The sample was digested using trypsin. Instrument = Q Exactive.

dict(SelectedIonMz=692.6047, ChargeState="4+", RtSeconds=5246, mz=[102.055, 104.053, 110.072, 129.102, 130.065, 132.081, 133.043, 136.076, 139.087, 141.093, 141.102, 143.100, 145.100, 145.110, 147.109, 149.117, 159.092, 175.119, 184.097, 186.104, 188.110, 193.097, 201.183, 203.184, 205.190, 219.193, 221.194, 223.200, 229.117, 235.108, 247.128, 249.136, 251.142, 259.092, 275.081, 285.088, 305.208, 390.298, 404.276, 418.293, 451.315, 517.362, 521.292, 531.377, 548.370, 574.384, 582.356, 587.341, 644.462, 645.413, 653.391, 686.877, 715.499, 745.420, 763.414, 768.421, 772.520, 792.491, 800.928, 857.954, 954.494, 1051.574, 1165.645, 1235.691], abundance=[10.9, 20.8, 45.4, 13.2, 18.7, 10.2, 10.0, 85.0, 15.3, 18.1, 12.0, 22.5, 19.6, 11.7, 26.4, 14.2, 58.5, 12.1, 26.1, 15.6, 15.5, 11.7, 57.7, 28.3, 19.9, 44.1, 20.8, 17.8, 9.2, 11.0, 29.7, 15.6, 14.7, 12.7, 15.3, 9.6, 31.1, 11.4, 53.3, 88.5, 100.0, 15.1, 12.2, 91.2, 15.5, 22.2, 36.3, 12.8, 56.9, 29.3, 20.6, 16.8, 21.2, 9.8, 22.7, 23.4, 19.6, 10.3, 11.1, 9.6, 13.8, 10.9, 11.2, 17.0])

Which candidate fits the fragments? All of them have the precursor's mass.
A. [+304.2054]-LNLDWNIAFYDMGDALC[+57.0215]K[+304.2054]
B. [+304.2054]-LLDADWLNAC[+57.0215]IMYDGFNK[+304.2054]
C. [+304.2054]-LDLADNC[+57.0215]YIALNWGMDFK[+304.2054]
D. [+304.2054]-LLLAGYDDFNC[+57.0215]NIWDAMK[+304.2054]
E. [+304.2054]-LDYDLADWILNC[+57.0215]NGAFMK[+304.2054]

Result: D, [+304.2054]-LLLAGYDDFNC[+57.0215]NIWDAMK[+304.2054].

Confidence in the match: 0.99
Matched peaks:
y1: 451.315
y2: 582.356
y3: 653.391
y4: 768.421
y5: 954.494
b1: 418.293
b2: 531.377
b3: 644.462
b4: 715.499
b5: 772.520
b8: 1165.645
a1: 390.298
internal NC[+57.0215]: 275.081
imm M: 104.053
imm C(cam): 133.043
imm Y: 136.076
imm W: 159.092